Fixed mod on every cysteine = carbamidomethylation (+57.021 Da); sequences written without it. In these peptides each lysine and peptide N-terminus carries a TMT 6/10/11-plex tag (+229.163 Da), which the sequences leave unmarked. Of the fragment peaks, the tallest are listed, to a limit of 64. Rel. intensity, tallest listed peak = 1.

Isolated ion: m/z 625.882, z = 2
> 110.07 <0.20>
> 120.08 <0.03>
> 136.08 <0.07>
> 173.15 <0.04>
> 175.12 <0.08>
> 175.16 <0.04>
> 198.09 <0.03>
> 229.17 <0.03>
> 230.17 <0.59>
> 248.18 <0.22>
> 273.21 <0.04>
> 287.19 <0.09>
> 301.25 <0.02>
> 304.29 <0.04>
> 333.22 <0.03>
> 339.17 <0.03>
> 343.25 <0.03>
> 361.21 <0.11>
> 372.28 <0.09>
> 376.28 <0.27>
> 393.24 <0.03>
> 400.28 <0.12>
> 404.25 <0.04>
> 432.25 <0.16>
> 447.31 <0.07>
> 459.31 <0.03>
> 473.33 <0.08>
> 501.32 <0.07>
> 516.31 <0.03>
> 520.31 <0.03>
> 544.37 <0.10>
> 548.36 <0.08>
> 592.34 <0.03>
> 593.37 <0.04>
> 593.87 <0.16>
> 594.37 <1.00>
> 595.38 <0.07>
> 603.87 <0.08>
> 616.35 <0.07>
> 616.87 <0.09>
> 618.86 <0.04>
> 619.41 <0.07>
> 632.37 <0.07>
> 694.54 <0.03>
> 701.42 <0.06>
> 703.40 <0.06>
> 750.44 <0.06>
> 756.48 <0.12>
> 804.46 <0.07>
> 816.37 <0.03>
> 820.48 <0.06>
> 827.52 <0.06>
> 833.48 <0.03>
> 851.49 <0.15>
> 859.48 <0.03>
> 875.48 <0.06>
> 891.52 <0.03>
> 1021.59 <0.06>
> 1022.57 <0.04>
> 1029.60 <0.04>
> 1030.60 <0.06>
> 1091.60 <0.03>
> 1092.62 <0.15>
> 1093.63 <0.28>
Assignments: 230.17 intact tag | 287.19 b1 | 372.28 a2 | 376.28 y1 | 400.28 b2 | 447.31 y2 | 473.33 a3 | 501.32 b3 | 548.36 y3 | 616.87 parent-H2O(2+) | 619.41 y4 | 632.37 b4 | 703.40 b5 | 750.44 y5 | 804.46 b6 | 833.48 y6-H2O | 851.49 y6 | 875.48 b7
Shortlist:
1. GITMATAK (prob. 0.99)
Chemical formula: C49[13C]8H101N11[15N]2O15S
Matched intensity: 35%
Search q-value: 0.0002
Measured neutral mass: 1249.749 Da

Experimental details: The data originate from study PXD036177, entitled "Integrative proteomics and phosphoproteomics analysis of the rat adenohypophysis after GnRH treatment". Sample from Rattus norvegicus. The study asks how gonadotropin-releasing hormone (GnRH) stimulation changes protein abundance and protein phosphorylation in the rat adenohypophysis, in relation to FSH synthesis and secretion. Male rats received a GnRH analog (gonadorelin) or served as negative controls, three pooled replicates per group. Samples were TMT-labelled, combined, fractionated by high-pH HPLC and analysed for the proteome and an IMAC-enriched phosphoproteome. Adenohypophysis lysed in 8 M urea, reduced, alkylated, trypsin digested, TMT labelled, high-pH reverse-phase fractionated, IMAC phosphopeptide enrichment; EASY-nLC 1200 nanoLC coupled to Q Exactive HF-X, DDA, MaxQuant. Sample conditions: material: adenohypophysis; multiplexed conditions: negative control and GnRH (gonadorelin) treated. The digest was prepared with trypsin. Tandem mass spectra were obtained by HCD.